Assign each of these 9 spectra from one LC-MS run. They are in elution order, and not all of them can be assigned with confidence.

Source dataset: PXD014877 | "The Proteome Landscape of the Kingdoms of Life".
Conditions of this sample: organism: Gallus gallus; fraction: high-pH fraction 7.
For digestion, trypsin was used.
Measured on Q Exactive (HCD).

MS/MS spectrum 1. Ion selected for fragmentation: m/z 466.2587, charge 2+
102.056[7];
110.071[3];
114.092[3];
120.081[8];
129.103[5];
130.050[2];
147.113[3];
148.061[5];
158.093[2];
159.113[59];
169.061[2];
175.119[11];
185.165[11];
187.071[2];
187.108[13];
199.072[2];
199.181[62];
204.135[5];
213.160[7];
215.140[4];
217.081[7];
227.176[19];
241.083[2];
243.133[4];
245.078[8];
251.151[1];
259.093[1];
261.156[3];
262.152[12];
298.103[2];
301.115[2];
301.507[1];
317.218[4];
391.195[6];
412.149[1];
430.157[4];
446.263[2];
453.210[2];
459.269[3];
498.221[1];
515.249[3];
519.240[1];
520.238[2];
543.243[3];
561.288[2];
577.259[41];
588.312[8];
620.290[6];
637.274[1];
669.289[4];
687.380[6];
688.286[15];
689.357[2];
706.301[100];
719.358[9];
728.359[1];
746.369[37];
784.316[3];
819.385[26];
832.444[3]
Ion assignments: 147.113 (y_1 +K), 261.156 (y_2 +N), 519.240 (y_4 +EE), 620.290 (y_5 +T), 719.358 (y_6 +V), 832.444 (y_7 +L), 213.160 (b_2 +VL), 129.103 (y_1-H2O), 185.165 (a_2), 102.056 (E immonium)
Best candidate: VLVTEENK - fairly confident, 85%; none of these - doubtful, 15%
Elemental formula: C40H70N10O15
Mass error: +0.7 ppm
Explained intensity: 9%
Backbone bonds with an ion: 6 of 7
Termini: one end was not made by the enzyme

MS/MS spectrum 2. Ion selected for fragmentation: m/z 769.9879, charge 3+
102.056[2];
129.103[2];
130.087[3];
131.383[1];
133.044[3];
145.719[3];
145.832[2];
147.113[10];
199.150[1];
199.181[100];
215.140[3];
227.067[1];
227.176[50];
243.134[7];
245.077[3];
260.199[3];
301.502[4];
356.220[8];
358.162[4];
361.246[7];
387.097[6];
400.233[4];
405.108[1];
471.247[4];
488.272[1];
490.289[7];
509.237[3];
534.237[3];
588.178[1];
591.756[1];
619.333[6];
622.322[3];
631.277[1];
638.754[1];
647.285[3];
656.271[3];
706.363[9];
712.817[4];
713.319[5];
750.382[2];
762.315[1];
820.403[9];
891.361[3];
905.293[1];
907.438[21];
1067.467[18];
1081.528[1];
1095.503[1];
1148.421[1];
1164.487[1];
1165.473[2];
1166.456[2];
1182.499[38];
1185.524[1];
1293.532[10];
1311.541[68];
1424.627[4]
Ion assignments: 400.233 (y_3 +PQR), 647.285 (y_5 +SC[Carbamidomethyl]), 762.315 (y_6 +D), 891.361 (y_7 +E), 509.237 (b_4), 622.322 (b_5 +L), 750.382 (b_6 +Q), 1095.503 (b_9 +TDE), 591.756 (b_10(2+) +S), 102.056 (E immonium), 133.044 (C(cam) immonium)
Best candidate: HEEILQTDESSM[Oxidation]EDSC[Carbamidomethyl]PQR selected as M+1 - fairly confident, 90%
Elemental formula: C90H143N27O40S2
Explained intensity: 6%
Backbone bonds with an ion: 9 of 18

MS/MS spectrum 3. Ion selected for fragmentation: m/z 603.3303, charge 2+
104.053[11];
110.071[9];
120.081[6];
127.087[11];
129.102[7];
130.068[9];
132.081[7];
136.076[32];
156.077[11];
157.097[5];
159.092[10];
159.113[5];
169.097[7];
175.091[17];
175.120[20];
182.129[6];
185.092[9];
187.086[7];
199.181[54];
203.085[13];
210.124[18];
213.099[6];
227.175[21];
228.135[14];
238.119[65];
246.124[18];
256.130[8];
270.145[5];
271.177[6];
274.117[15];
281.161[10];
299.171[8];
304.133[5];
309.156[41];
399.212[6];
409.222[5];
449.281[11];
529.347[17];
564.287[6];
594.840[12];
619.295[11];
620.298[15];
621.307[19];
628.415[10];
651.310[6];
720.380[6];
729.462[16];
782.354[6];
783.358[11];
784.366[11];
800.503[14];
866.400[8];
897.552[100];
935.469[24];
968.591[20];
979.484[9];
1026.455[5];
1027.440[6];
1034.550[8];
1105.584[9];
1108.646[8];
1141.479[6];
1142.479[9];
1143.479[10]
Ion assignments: 651.310 (y_6), 866.400 (y_8 +NT), 979.484 (y_9 +L), 227.175 (b_2 +LL), 129.102 (y_1-H2O), 199.181 (a_2), 120.081 (F immonium)
Best candidate: LLLNTGADFNK - tentative, 60%; ILLTADEQFR - doubtful, 5%; none of these - doubtful, 35%
The fragments do not clearly separate these candidates.

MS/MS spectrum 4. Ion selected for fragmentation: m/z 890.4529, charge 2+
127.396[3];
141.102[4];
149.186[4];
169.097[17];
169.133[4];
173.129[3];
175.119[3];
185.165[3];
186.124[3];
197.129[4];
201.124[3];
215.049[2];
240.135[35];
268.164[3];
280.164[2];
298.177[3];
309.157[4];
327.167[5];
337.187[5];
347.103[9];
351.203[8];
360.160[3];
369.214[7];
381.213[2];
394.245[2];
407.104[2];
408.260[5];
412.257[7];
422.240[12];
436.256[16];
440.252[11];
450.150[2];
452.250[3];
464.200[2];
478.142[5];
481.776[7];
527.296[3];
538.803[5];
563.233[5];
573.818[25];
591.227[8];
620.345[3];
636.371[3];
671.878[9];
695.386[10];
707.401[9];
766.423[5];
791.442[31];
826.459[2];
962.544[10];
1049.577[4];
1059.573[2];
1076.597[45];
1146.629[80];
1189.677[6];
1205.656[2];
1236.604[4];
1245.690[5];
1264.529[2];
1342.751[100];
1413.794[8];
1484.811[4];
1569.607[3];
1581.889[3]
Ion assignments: 175.119 (y_1 +R), 1076.597 (y_9), 538.803 (y_9(2+)), 1189.677 (y_10 +I), 347.103 (b_3 +AC[Carbamidomethyl]D), 478.142 (b_4 +M), 591.227 (b_5 +L), 1059.573 (y_9-NH3), 450.150 (a_4), 563.233 (a_5)
Best candidate: AC[Carbamidomethyl]DMLIPAQNHLLQR - leaning, 65%; none of these - doubtful, 35%

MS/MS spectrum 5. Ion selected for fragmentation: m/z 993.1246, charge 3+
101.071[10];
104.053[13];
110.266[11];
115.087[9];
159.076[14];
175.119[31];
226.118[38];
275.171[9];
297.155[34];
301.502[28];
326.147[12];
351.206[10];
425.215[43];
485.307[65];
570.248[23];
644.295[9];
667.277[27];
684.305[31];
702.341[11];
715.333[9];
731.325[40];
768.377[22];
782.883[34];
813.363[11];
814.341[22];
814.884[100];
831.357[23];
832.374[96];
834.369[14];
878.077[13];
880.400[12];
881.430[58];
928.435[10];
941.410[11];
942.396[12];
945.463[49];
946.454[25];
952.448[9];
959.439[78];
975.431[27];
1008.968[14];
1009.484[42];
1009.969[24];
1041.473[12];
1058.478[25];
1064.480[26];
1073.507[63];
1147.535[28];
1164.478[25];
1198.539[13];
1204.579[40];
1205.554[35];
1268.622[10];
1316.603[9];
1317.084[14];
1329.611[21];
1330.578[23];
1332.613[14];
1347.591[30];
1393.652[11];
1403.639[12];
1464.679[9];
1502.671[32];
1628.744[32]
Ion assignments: 175.119 (y_1 +R), 644.295 (y_5), 731.325 (y_6 +S), 832.374 (y_7 +T), 945.463 (y_8 +I), 1073.507 (y_9 +Q), 1204.579 (y_10 +M), 1332.613 (y_11 +Q), 1403.639 (y_12 +A), 702.341 (y_12(2+)), 1628.744 (y_14 +PQ), 814.884 (y_14(2+)), 880.400 (y_15(2+) +M), 1008.968 (y_18(2+) +VGT), 1316.603 (y_23(2+)), 159.076 (b_2 +TG), 570.248 (b_7), 684.305 (b_8 +N), 831.357 (b_9 +F), 959.439 (b_10 +Q), 1058.478 (b_11 +V), 1347.591 (b_14 +GTM), 768.377 (y_7-CH4SO), 928.435 (y_8-NH3), 1268.622 (y_11-CH4SO), 782.883 (y_14-CH4SO(2+)), 1064.480 (y_19-NH3(2+)), 326.147 (b_5-H2O), 667.277 (b_8-NH3), 813.363 (b_9-H2O), 814.341 (b_9-NH3), 941.410 (b_10-H2O), 942.396 (b_10-NH3), 1041.473 (b_11-NH3), 1198.539 (b_13-H2O), 1329.611 (b_14-H2O), 1330.578 (b_14-NH3), 226.118 (internal-PQ), 297.155 (internal-PQA), 425.215 (internal-PQAQ), 101.071 (Q immonium), 104.053 (M immonium)
Best candidate: TGAGGPENFQVGTMPQAQMQITSGQM[Oxidation]HR selected as M+2 - confident, 99%
Elemental formula: C122H195N39O42S3
Explained intensity: 70%
Backbone bonds with an ion: 18 of 27

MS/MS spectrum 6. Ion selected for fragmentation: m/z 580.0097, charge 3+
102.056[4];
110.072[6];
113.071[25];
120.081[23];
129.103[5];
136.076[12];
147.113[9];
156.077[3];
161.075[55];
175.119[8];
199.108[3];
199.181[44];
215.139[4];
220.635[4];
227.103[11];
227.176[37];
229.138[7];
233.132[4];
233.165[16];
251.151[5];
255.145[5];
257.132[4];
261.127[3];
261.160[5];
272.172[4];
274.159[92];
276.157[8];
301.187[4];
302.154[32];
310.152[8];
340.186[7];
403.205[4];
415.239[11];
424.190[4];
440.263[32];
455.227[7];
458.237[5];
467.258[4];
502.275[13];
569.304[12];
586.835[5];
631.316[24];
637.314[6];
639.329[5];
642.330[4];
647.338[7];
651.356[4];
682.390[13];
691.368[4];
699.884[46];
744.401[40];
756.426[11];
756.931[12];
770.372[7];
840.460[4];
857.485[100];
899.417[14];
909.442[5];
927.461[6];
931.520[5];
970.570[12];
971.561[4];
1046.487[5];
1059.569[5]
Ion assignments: 147.113 (y_1 +K), 276.157 (y_2 +E), 647.338 (y_6), 931.520 (y_8 +K[Carbamidomethyl]V), 1059.569 (y_9 +Q), 586.835 (y_10(2+) +I), 651.356 (y_11(2+) +E), 699.884 (y_12(2+) +P), 756.426 (y_13(2+) +I), 227.176 (b_2 +II), 129.103 (y_1-H2O), 691.368 (y_12-NH3(2+)), 199.181 (a_2), 340.186 (internal-IPE), 102.056 (E immonium), 756.931 (y_13(2+)+i)
Best candidate: IIIPEIQK[Carbamidomethyl]VSGQVEK - leaning, 75%; none of these - doubtful, 25%

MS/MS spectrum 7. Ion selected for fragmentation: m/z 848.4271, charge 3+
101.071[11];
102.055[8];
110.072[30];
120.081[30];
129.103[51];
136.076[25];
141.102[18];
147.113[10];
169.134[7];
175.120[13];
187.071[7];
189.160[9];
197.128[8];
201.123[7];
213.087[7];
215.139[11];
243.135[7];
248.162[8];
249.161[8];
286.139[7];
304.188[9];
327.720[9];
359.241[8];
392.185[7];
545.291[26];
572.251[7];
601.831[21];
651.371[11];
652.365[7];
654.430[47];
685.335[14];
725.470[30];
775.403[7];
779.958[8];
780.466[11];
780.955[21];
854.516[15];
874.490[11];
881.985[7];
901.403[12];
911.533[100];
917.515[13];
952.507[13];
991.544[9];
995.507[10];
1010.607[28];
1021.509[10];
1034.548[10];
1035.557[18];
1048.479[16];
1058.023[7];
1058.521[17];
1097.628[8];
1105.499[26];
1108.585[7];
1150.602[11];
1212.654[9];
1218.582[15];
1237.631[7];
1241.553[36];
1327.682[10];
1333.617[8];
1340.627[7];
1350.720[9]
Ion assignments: 147.113 (y_1 +K), 1241.553 (y_10), 1340.627 (y_11 +V), 1058.023 (y_18(2+)), 187.071 (b_2 +DA), 952.507 (b_9), 545.291 (b_10(2+) +H), 601.831 (b_11(2+) +L), 651.371 (b_12(2+) +V), 129.103 (y_1-H2O), 102.055 (E immonium), 110.072 (H immonium), 120.081 (F immonium), 1058.521 (y_18(2+)+i)
Best candidate: DALKPDVNVHLVPMEEFTSC[Carbamidomethyl]LK selected as M+1 - fairly confident, 90%
Elemental formula: C112H180N28O35S2
Explained intensity: 28%
Backbone bonds with an ion: 7 of 21

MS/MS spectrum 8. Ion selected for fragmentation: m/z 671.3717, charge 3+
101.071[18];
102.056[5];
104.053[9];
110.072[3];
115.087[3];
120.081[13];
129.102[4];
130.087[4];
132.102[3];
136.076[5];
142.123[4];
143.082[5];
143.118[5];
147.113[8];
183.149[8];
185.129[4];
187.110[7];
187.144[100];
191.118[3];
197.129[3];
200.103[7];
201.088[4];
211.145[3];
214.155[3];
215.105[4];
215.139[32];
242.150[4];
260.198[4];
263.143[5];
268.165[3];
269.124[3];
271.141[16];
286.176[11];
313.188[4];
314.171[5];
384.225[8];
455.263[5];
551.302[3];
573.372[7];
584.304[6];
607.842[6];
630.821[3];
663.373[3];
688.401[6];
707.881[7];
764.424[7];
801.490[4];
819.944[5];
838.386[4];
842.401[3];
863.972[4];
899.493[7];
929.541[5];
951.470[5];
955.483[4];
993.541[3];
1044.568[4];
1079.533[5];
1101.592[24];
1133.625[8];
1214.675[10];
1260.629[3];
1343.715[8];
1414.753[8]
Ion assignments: 147.113 (y_1 +K), 260.198 (y_2 +I), 573.372 (y_4 +K[Carbamidomethyl]Q), 688.401 (y_5 +D), 801.490 (y_6 +L), 929.541 (y_7 +Q), 1044.568 (y_8 +D), 1101.592 (y_9 +G), 551.302 (y_9(2+)), 1214.675 (y_10 +I), 607.842 (y_10(2+)), 1343.715 (y_11 +E), 1414.753 (y_12 +A), 707.881 (y_12(2+)), 764.424 (y_13(2+) +L), 863.972 (y_15(2+) +AQ), 899.493 (y_16(2+) +A), 215.139 (b_2 +TI), 286.176 (b_3 +A), 129.102 (y_1-H2O), 130.087 (y_1-NH3), 819.944 (y_14-NH3(2+)), 197.129 (b_2-H2O), 268.165 (b_3-H2O), 187.144 (a_2), 115.087 (internal-AA-CO), 143.082 (internal-AA), 185.129 (internal-IA), 200.103 (internal-AQ), 201.088 (internal-AE), 214.155 (internal-QL-CO), 242.150 (internal-QL), 271.141 (internal-AAQ), 313.188 (internal-AQL), 314.171 (internal-LAE), 384.225 (internal-IAAQ), 101.071 (Q immonium), 102.056 (E immonium)
Best candidate: TIAAQLAEIGDQLDK[Carbamidomethyl]QIK - leaning, 75%; none of these - doubtful, 25%

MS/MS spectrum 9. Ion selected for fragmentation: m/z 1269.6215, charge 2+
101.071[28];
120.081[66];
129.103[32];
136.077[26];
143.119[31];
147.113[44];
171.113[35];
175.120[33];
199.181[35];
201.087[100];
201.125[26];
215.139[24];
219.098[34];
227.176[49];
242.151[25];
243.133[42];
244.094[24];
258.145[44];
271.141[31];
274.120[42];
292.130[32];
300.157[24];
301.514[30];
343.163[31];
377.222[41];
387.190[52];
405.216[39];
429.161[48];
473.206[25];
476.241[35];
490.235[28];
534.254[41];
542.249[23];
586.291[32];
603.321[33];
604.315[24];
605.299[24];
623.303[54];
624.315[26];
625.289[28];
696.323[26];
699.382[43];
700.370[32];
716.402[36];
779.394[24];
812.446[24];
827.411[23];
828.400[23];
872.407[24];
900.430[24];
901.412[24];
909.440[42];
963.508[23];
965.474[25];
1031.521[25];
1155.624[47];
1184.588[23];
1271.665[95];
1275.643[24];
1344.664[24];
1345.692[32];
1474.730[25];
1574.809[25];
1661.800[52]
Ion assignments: 219.098 (y_2 +EA), 476.241 (y_5 +SGL), 623.303 (y_6 +F), 779.394 (y_8 +GV), 227.176 (b_2 +LL), 716.402 (b_6), 1031.521 (b_9 +LSD), 1344.664 (b_12 +QNA), 201.087 (y_2-H2O), 605.299 (y_6-H2O), 699.382 (b_6-NH3), 812.446 (b_7-NH3), 199.181 (a_2), 258.145 (internal-SGL), 271.141 (internal-NGV), 274.120 (internal-FSG-H2O), 292.130 (internal-FSG), 300.157 (internal-GLE), 343.163 (internal-LND), 387.190 (internal-SGLE), 405.216 (internal-FSGL), 101.071 (Q immonium), 120.081 (F immonium)
Best candidate: LLLNDFLSDQNAETANGVFSGLEA - fairly confident, 90%
Elemental formula: C111H172N28O40
Mass error: -0.0 ppm
Explained intensity: 41%
Backbone bonds with an ion: 8 of 23
Termini: one end was not made by the enzyme